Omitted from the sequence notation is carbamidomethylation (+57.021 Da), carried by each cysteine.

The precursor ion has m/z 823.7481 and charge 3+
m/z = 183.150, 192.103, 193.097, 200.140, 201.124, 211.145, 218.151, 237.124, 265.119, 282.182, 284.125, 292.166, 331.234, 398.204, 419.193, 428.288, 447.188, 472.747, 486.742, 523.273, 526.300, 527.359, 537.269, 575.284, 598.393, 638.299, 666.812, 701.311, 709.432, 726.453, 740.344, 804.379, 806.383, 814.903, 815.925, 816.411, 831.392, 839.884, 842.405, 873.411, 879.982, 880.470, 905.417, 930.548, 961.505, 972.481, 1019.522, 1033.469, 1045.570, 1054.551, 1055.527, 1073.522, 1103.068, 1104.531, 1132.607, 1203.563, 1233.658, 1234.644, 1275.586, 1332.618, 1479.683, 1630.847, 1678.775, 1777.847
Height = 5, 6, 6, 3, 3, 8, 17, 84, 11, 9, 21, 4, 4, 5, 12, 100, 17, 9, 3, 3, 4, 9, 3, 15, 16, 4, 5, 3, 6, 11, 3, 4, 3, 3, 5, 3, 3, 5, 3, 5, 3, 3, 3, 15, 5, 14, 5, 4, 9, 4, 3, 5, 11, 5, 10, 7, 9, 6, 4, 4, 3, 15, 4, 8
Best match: TYPADYKPSGGVTSDGFQAVPLAK
Probability correct: 99%
Theoretical neutral mass: 2468.2224 Da; Precursor mass error: +0.0 ppm; Explained intensity: 72%; Backbone bonds with an ion: 15 of 23; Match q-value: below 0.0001; Organism: Gibberella zeae; Measured neutral mass: 2468.222 Da; Order not shown by the fragments: T1-Y2, A4-D5, P8-V12, G16-F17, A23-K24
What each peak is: 183.150 (internal-PL-CO), 200.140 (y2-H2O), 201.124 (y2-NH3), 211.145 (internal-PL), 218.151 (y2), 237.124 (a2), 265.119 (b2), 282.182 (internal-PLA), 284.125 (internal-PAD), 292.166 (internal-YK), 331.234 (y3), 398.204 (internal-PSGGV), 428.288 (y4), 447.188 (internal-YPAD), 527.359 (y5), 575.284 (internal-PADYK), 598.393 (y6), 709.432 (y7-NH3), 726.453 (y7), 815.925 (y17 2+), 879.982 (y18 2+), 930.548 (y9), 961.505 (y19 2+), 1045.570 (y10), 1054.551 (y21 2+), 1103.068 (y22 2+), 1132.607 (y11), 1233.658 (y12), 1630.847 (y17)

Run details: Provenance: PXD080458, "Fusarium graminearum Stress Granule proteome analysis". Sample organism: Fusarium graminearum. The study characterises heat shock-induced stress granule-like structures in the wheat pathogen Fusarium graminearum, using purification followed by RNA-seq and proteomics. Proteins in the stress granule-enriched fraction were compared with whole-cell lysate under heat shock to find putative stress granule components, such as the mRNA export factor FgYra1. Recorded for this sample: extract: stress granule-enriched fraction. Digest: trypsin. For these measurements the instrument was Q Exactive.